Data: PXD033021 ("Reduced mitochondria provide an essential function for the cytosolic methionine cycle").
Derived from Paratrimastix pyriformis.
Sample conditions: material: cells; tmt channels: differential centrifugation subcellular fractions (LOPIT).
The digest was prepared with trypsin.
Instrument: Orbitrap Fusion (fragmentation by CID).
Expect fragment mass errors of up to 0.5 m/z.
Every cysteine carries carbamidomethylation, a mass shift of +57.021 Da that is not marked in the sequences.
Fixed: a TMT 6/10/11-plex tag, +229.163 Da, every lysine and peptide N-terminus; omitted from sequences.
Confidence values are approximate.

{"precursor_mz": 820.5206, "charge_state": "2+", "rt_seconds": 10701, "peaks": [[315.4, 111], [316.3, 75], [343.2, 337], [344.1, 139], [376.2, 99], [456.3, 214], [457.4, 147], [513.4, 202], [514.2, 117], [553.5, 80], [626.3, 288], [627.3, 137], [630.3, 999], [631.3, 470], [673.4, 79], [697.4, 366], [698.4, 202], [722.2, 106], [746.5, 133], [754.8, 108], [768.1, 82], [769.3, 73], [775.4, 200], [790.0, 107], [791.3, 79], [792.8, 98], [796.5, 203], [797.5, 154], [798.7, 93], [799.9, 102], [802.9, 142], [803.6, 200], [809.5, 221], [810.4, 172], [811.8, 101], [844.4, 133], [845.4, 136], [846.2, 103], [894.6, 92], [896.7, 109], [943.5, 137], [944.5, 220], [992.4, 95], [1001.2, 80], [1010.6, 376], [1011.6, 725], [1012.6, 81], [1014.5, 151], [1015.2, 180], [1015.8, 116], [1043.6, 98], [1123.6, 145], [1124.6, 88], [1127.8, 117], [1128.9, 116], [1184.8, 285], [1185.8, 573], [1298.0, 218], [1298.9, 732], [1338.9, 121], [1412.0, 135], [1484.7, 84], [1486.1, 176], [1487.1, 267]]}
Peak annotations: 630.3 = y6 | 844.4 = y8 +VD | 943.5 = y9 +V | 1014.5 = y10 +A | 1127.8 = y11 +L | 1184.8 = y12 +G | 343.2 = b1 +I | 456.3 = b2 +L | 513.4 = b3 +G | 626.3 = b4 +L | 697.4 = b5 +A | 796.5 = b6 +V | 1010.6 = b8 +VD | 1123.6 = b9 +L | 627.3 = b4 13C | 631.3 = y6 13C | 698.4 = b5 13C | 1124.6 = b9 13C
ID: ILGLAVVDLLTGAR (confidence 99%)
Calculated monoisotopic mass: 1639.0235 Da; Backbone bonds with an ion: 8 of 13; Protein's organism: Paratrimastix pyriformis; Residues whose order the peaks leave open: V7-D8, L10-R14